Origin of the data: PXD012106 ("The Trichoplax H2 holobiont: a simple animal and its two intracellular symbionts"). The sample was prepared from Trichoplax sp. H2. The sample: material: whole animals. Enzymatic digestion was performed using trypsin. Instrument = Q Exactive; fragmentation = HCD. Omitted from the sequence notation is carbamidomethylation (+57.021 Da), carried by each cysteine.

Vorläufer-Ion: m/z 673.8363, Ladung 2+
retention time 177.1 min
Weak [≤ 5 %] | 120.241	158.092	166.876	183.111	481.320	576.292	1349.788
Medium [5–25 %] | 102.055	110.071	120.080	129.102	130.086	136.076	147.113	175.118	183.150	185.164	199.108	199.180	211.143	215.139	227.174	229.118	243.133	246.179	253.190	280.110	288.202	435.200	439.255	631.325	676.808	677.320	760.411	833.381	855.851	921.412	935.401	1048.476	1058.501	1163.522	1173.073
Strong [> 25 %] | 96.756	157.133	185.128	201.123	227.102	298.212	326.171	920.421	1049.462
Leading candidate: ALLESDIDDEVK
Est. probability: 0.99
Elemental formula: C57H95N13O24
Theoretical neutral mass: 1345.6613 Da
Bonds covered: 6 of 11
Labelled peaks: 147.113 = y1 +K, 246.179 = y2 +V, 833.381 = y7, 920.421 = y8 +S, 1049.462 = y9 +E, 185.128 = b2 +AL, 298.212 = b3 +L, 129.102 = y1-H2O, 130.086 = y1-NH3, 157.133 = a2, 199.180 = internal-LL-CO, 201.123 = internal-DI-CO, 215.139 = internal-LE-CO, 227.174 = internal-LL, 229.118 = internal-DI, 243.133 = internal-LE, 102.055 = immonium E